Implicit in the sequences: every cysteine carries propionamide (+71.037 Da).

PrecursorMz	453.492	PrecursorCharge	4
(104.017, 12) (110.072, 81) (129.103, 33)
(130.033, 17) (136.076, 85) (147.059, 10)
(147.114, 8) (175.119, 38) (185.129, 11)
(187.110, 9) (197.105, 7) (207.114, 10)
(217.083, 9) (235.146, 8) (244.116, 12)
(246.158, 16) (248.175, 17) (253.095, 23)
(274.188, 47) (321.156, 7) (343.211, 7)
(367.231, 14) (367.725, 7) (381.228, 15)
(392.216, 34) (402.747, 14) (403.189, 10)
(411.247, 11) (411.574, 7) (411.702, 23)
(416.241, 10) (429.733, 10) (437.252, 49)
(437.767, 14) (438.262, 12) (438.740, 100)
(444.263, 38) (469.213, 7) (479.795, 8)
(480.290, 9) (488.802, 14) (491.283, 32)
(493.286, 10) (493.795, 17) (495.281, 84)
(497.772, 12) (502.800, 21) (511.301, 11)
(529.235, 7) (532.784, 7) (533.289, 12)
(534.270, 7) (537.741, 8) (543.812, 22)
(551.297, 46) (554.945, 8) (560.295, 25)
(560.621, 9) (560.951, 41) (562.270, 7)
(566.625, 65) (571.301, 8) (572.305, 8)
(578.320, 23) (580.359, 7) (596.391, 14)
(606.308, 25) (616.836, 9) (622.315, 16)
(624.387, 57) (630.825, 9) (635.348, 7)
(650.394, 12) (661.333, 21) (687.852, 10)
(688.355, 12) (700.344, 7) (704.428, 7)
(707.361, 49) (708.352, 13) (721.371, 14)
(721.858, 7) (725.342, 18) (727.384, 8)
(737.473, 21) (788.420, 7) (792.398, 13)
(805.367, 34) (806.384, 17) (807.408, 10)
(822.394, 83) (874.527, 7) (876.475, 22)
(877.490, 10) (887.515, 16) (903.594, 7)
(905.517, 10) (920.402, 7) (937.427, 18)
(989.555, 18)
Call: LGRPVTLHDPCNYVR (0.99)
PTMs: only the fixed ones
Molecular formula: C79H127N25O22S
Interpreted peaks: 110.07 -> Imm-H; 136.08 -> Imm-Y; 175.12 -> y1; 253.10 -> int(HD); 274.19 -> y2; 403.19 -> y6-NH3^2+; 411.70 -> y6^2+; 437.25 -> y3; 437.77 -> b8^2+; 469.21 -> y7^2+; 495.28 -> b9^2+; 529.24 -> y8-NH3^2+; 534.27 -> y4-NH3; 537.74 -> y8^2+; 543.81 -> b10^2+; 551.30 -> y4; 566.63 -> y14^3+; 596.39 -> a6; 622.32 -> b11-NH3^2+; 624.39 -> b6; 630.83 -> b11^2+; 687.85 -> b12^2+; 688.36 -> b12^2+ 13C; 725.34 -> y5; 737.47 -> b7; 805.37 -> y6-NH3; 822.39 -> y6; 874.53 -> b8; 920.40 -> y7-NH3; 937.43 -> y7; 989.56 -> b9

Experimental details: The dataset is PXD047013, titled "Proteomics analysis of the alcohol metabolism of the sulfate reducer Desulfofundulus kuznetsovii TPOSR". The sample analysed here came from Desulfofundulus sp. TPOSR. Recorded for this sample: strain: TPOSR (DSM 110707); genome: GCF_011393055.1; material: cells; treatment: lactate (20 mM) as electron donor; time: mid-exponential phase. Digestion was done with trypsin. These are HCD spectra acquired on Orbitrap Exploris 480.